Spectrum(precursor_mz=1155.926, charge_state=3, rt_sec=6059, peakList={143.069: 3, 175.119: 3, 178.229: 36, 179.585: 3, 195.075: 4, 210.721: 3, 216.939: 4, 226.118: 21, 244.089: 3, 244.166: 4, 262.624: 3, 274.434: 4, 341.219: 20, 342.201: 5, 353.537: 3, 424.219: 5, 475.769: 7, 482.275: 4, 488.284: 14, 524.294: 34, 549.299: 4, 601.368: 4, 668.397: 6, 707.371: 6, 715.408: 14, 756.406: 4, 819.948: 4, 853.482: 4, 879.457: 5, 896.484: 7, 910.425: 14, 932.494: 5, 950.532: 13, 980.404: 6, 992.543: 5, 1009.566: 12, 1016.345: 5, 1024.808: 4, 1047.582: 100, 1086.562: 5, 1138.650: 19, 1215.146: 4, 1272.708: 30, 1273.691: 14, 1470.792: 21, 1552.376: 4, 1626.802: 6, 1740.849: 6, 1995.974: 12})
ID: TSTGTEPVHPPPAPSGINSPAPTPQPPPSGISAPPK [90%]
Formula: C154H241N41O50
Calculated mass: 3464.7576 Da
Share of listed intensity explained: 58%
Bond coverage: 11 of 35
Protein: DEAH (Asp-Glu-Ala-His) box polypeptide 37 (Dhx37, Q6NZL1)
Taxon: Mus musculus
Precursor neutral mass: 3464.756 Da
Stretches of unproven order: T1-H9, P10-I17, P20-A21, P22-T23, P24-Q25, P28-A33, P35-K36
Peak assignments: 226.118 int PQ | 244.166 y2 | 341.219 y3 | 424.219 int PTPQ | 475.769 y10++ | 524.294 y11++ | 549.299 int PPPSGI | 819.948 y17++ | 853.482 y9 | 910.425 b9 | 950.532 y10 | 1047.582 y11 | 1272.708 y13 | 1470.792 y15 | 1626.802 b17 | 1740.849 b18 | 1995.974 b21

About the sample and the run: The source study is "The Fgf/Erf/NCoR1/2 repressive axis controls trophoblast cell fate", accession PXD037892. Sample species: Mus musculus. Sample conditions: strain: TSGFP trophoblast stem cell line; material: trophoblast stem cells; genotype: Tbl1x-3xFlag overexpression; treatment: PD0325901; dose: 3 µM; extract: anti-FLAG co-immunoprecipitation of nuclear extract, on-bead digest; method: Orbitrap Fusion Lumos. Proteolysis: trypsin. The method of fragmentation was HCD.